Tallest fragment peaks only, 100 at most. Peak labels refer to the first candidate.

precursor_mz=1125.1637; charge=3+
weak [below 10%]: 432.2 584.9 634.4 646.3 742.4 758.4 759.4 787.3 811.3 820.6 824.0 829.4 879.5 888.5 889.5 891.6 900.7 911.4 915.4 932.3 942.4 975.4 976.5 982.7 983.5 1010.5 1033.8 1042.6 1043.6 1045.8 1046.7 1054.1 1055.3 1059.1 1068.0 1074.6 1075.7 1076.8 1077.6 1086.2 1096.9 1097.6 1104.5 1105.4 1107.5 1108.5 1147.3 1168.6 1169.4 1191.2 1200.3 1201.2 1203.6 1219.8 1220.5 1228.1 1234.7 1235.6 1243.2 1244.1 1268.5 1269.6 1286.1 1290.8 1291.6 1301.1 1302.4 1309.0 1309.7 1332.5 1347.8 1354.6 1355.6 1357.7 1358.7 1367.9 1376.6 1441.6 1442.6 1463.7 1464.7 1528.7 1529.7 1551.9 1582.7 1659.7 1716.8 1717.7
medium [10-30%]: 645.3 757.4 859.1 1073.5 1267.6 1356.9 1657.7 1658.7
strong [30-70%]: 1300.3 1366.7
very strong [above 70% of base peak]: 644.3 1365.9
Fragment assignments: 432.2 is y3; 644.3 is y5; 757.4 is y6; 888.5 is y7; 975.4 is y8; 1104.5 is y9; 1203.6 is y10; 1716.8 is y15; 859.1 is y15++; 1010.5 is y18++; 1054.1 is y19++; 1168.6 is b6; 1267.6 is b7; 1354.6 is b8; 1441.6 is b9; 1528.7 is b10; 1657.7 is b11; 1042.6 is b15++; 1200.3 is b18++; 1365.9 is b21++; 1234.7 is b19-H2O++; 1300.3 is b20-H2O++; 1356.9 is b21-H2O++; 645.3 is y5 iso1; 758.4 is y6 iso1; 976.5 is y8 iso1; 1105.4 is y9 iso1; 1169.4 is b6 iso1; 1268.5 is b7 iso1; 1355.6 is b8 iso1; 1442.6 is b9 iso1; 1529.7 is b10 iso1; 1658.7 is b11 iso1; 1717.7 is y15 iso1
Proposed peptide: (tmtpro)-ENC(cam)C(cam)NWVSSSEPLDTSVESMLPDC(cam)PR
ID confidence: very high, 99%
Other candidates: n/a
PTMs: a TMTpro tag on the N-terminus, carbamidomethylation on C3, carbamidomethylation on C4 and carbamidomethylation on C24
Chemical formula: C132[13C]7H218N36[15N]2O51S4
Calculated mass: 3372.4692 Da
Error: +0.0 ppm
Share of listed intensity explained: 64%
Cleavages seen: 14 of 25
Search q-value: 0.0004
Source protein: Cotranscriptional regulator ARB2A (ARB2A, Q8WUF8)
Position in protein: 341-366
Neutral mass: 3372.469 Da
Residues whose order the peaks leave open: E1-W6, P12-T15, P22-D23, C24-R26

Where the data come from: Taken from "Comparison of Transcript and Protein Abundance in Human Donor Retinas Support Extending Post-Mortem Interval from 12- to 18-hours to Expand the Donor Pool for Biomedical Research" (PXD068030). The analysed material came from Homo sapiens. Sample details: material: retina (macular punch inferior to fovea); mixed in multiplex: post-mortem interval 12 h and 18 h, 7 donors; fraction: high pH fraction 20% acetonitrile. The protein sample was treated with trypsin for digestion. Acquisition: CID on Orbitrap Eclipse. Fragments were measured at unit resolution, so match them within 0.5 m/z.